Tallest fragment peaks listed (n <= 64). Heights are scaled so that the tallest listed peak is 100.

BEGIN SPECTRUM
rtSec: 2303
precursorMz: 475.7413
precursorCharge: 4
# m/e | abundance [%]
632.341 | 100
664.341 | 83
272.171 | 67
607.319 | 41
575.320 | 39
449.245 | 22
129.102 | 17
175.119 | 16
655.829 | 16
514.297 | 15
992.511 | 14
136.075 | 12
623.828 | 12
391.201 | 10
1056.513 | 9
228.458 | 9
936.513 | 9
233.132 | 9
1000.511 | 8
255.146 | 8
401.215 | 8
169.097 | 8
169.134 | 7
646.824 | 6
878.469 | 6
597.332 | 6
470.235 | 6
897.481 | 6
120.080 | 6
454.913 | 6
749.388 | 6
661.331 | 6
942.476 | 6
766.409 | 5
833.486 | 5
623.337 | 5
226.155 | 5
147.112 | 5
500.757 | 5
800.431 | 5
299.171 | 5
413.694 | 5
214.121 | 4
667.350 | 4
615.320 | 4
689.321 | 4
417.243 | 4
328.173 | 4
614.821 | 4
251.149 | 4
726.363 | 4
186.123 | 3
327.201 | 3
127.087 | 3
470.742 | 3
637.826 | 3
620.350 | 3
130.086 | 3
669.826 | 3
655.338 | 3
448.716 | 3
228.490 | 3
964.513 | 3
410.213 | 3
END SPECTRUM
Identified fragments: 129.102 [y1-H2O], 130.086 [y1-NH3], 136.075 [imm Y], 147.112 [y1], 233.132 [a2], 327.201 [y3-CH4SO], 391.201 [y3], 417.243 [y8-CH4SO++], 449.245 [y8++], 689.321 [b6-CH4SO], 800.431 [y7], 833.486 [y8-CH4SO], 897.481 [y8]
First choice: M(ox)LNTNYHLPPSPKPM(ox)K
How sure: probable, 90%
Elemental formula: C84H134N22O24S2
Theoretical neutral mass: 1898.9383 Da
Error: -1.1 ppm
Explained intensity: 15%
Protein match: ATP synthase F(0) complex subunit 8 (MT-ATP8, P03928)
Residues: 28-43
Measured neutral mass: 1898.936 Da
Another precursor seems to contribute: VNGRPLEM(ox)IEPR/3 at m/z 476.25, with 175.119 [y1], 272.171 [y2], 401.215 [y3], 514.297 [y4], 661.331 [y5], 1000.511 [y8]

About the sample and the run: Sample origin: Homo sapiens. Nuclear extracts (5 mg) immunoprecipitated with mNeonGreen-Trap magnetic agarose beads, on-bead trypsin/LysC digestion, C18 StageTip desalting; label-free nanoLC-MS/MS on Orbitrap Exploris 480. Sample details: strain: HEK-293T; material: nuclear extract; extract: mNeonGreen-Trap immunoprecipitation. The digest was prepared with trypsin. Which instrument and fragmentation? Orbitrap Exploris 480 and HCD.